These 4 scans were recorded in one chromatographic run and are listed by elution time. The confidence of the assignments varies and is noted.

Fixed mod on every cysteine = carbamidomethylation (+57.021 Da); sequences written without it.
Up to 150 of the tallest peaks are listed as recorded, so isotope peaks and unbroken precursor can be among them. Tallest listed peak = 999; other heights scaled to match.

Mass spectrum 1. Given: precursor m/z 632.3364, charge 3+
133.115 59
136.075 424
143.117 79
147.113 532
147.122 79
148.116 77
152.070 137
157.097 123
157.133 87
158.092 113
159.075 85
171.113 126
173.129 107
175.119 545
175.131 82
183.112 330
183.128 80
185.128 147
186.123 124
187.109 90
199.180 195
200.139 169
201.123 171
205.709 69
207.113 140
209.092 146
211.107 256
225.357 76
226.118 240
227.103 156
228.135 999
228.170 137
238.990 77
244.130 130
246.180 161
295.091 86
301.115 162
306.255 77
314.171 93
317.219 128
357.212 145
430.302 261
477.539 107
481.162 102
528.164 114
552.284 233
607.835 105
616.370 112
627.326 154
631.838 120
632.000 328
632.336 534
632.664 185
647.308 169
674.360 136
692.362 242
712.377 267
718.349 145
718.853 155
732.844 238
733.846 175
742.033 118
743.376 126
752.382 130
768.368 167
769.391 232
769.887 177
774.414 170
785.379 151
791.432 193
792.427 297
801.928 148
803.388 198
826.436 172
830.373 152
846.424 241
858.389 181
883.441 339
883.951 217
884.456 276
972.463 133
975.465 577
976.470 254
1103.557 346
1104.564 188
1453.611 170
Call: KDISFTVKEDDADLAVK isolated at M+1
Estimated confidence: 99%
Modifications: none
Elemental formula: C83H136N20O30
Calculated monoisotopic mass: 1892.9731 Da
Share of listed intensity explained: 41%
Assigned peaks: {"975.465": "y9", "632.336": "prec+++ M+1", "147.113": "y1", "1103.557": "y10", "883.441": "y16++", "632.000": "prec+++", "430.302": "y4", "976.470": "y9 M+1", "692.362": "b6", "846.424": "y8", "226.118": "b2-H2O", "732.844": "b13++", "552.284": "y10++", "769.391": "y14++", "791.432": "b7", "1104.564": "y10 M+1", "632.664": "prec+++ M+2", "769.887": "y14++ M+1", "774.414": "b7-NH3", "246.180": "y2", "227.103": "b2-NH3", "357.212": "b3", "228.170": "y2-H2O", "674.360": "b6-H2O", "244.130": "b2", "317.219": "y3", "616.370": "y6", "148.116": "y1 M+1"}

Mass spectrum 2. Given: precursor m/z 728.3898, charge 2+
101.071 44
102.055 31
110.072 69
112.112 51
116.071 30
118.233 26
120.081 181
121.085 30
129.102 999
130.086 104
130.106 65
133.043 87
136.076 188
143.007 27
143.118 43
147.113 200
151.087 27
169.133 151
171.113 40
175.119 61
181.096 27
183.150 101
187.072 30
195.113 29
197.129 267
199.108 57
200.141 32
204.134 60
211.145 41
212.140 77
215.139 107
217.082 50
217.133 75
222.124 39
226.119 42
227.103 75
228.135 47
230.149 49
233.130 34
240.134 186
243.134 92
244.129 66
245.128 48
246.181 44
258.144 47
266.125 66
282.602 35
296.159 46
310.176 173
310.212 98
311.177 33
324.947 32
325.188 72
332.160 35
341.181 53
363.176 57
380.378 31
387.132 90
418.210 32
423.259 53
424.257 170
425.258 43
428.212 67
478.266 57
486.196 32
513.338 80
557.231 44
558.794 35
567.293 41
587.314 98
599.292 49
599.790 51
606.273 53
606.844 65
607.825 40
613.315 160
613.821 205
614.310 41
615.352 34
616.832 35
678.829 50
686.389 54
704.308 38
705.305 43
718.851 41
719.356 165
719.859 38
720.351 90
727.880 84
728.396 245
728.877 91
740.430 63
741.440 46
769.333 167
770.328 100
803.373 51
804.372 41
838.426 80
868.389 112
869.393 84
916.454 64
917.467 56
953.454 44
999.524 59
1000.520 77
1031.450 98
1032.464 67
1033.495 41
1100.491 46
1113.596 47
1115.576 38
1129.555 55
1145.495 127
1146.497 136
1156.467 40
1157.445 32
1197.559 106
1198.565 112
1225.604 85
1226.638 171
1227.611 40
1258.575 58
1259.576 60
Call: KTPECVAFVLYK isolated at M+1
Estimated confidence: 80%
Assigned peaks: {"129.102": "y1-H2O", "613.821": "y10++ M+1", "147.113": "y1", "136.076": "immonium Y", "120.081": "immonium F", "310.176": "y2", "613.315": "y10++", "130.086": "y1-NH3", "133.043": "immonium C(cam)", "212.140": "b2-H2O", "1000.520": "y8 M+1", "130.106": "y1-H2O M+1", "740.430": "y6", "999.524": "y8", "423.259": "y3", "230.149": "b2", "741.440": "y6 M+1", "311.177": "y2 M+1", "102.055": "immonium E", "121.085": "immonium F M+1"}

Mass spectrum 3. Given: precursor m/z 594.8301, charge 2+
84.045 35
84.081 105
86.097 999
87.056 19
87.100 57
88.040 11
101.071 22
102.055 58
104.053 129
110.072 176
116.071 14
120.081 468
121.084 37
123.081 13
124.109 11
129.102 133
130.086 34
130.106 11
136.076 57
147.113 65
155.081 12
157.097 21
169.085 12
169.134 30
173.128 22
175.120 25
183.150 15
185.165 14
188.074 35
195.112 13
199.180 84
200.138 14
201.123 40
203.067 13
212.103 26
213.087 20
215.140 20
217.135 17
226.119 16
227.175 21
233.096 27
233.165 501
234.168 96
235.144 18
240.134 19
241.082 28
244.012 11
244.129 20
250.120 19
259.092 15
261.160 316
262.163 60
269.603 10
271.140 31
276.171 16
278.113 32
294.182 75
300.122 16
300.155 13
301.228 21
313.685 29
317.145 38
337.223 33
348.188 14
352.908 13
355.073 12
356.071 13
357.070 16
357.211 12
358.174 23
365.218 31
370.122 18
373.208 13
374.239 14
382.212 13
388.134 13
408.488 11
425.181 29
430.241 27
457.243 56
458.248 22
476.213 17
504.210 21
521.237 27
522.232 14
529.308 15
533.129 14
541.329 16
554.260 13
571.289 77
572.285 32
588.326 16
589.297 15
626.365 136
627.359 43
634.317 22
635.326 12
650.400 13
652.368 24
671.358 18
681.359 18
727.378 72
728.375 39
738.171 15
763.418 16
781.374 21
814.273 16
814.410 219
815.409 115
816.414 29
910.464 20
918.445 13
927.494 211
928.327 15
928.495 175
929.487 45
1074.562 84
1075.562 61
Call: IFLSGVNYFK isolated at M+1
Estimated confidence: 99%
Modifications: none
Elemental formula: C59H86N12O14
Calculated monoisotopic mass: 1186.6386 Da
Share of listed intensity explained: 70%
Assigned peaks: {"86.097": "immonium L/I", "233.165": "a2", "120.081": "immonium F", "261.160": "b2", "814.410": "y7", "927.494": "y8", "928.495": "y8 M+1", "129.102": "y1-H2O", "815.409": "y7 M+1", "84.081": "immonium K-NH3", "234.168": "a2 M+1", "1074.562": "y9", "571.289": "y4", "294.182": "y2", "727.378": "y6", "147.113": "y1", "1075.562": "y9 M+1", "262.163": "b2 M+1", "87.100": "immonium L/I M+1", "136.076": "immonium Y", "457.243": "y3", "201.123": "LS internal", "728.375": "y6 M+1", "121.084": "immonium F M+1", "130.086": "y1-NH3", "278.113": "NY internal", "271.140": "GVN internal", "425.181": "NYF internal", "816.414": "y7 M+2", "358.174": "SGVN internal", "173.128": "LS-CO internal", "458.248": "y3 M+1", "157.097": "GV internal", "244.129": "SGV internal", "910.464": "y8-NH3", "250.120": "NY-CO internal", "87.056": "immonium N", "276.171": "y2-H2O", "226.119": "SGV-H2O internal", "554.260": "y4-NH3", "357.211": "LSGV internal", "130.106": "y1-H2O M+1"}

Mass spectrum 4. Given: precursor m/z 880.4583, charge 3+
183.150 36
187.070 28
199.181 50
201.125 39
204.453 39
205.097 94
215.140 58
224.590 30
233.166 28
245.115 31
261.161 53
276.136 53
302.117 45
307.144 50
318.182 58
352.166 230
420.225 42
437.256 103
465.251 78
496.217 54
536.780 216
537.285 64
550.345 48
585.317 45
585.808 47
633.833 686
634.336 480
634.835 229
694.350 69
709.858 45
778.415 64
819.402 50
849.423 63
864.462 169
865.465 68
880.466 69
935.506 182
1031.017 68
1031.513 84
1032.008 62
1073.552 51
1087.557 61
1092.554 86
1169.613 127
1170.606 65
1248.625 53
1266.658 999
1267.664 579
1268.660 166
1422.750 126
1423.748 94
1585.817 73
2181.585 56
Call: FGFLLEAFQYGVPPHAGLAYGLDR isolated at M+1
Estimated confidence: 99%
Modifications: none
Elemental formula: C127H180N30O32
Calculated monoisotopic mass: 2637.3380 Da
Share of listed intensity explained: 83%
Assigned peaks: {"1266.658": "y12", "633.833": "y12++", "1267.664": "y12 M+1", "634.336": "y12++ M+1", "352.166": "b3", "634.835": "y12++ M+2", "536.780": "y10++", "935.506": "y9", "864.462": "y8", "1268.660": "y12 M+2", "1169.613": "y11", "1422.750": "y14", "437.256": "a4", "1423.748": "y14 M+1", "205.097": "b2", "1031.513": "y19++ M+1", "465.251": "b4", "1585.817": "y15", "694.350": "y6", "1031.017": "y19++", "865.465": "y8 M+1", "778.415": "b7", "537.285": "y10++ M+1", "1032.008": "y19++ M+2", "1087.557": "y20++", "318.182": "GFL internal", "496.217": "FQYG internal", "261.161": "FL internal", "276.136": "FQ internal", "233.166": "FL-CO internal"}

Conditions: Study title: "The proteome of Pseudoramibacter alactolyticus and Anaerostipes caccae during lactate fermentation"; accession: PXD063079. Organisms in this study: Anaerostipes caccae and Pseudoramibacter alactolyticus. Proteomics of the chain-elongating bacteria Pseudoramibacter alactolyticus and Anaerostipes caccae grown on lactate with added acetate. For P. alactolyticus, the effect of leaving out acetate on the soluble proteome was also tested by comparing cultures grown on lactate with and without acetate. Sample conditions: material: cells; time: mid-exponential phase. Digested with trypsin. Fragmentation: HCD; instrument: Q Exactive.